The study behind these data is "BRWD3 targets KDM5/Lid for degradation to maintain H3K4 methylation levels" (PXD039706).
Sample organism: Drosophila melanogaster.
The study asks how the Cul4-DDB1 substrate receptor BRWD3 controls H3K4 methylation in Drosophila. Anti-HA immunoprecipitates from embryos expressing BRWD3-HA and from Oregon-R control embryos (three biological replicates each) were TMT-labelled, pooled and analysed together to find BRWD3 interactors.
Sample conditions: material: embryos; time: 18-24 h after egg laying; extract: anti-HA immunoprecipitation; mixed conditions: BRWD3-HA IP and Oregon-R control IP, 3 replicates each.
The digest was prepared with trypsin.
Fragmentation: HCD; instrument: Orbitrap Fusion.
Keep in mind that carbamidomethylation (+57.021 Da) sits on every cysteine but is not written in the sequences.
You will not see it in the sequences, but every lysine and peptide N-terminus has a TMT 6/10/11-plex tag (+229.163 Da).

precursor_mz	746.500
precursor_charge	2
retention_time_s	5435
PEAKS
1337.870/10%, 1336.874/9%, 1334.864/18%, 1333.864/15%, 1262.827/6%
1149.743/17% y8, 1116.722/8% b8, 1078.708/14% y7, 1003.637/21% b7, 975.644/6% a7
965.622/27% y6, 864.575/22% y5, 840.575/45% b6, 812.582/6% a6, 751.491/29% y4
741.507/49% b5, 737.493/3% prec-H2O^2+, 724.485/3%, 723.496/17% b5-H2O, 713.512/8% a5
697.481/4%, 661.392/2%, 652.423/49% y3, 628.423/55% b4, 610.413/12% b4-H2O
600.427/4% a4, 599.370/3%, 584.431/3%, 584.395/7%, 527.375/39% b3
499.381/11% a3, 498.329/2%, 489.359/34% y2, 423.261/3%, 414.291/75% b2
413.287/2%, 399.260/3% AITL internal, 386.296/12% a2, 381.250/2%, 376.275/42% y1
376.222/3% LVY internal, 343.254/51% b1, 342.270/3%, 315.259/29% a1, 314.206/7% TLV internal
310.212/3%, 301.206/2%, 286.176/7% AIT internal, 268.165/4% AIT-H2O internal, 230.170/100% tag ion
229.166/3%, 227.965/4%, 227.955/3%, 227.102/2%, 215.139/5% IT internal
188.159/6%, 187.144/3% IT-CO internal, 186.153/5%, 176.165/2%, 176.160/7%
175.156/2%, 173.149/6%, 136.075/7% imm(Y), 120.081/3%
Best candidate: LAITLVYLK
Chance of being right: 0.99
Chemical formula: C67[13C]8H128N12[15N]2O16; Calculated monoisotopic mass: 1490.9842 Da; Backbone bonds with an ion: 8 of 8; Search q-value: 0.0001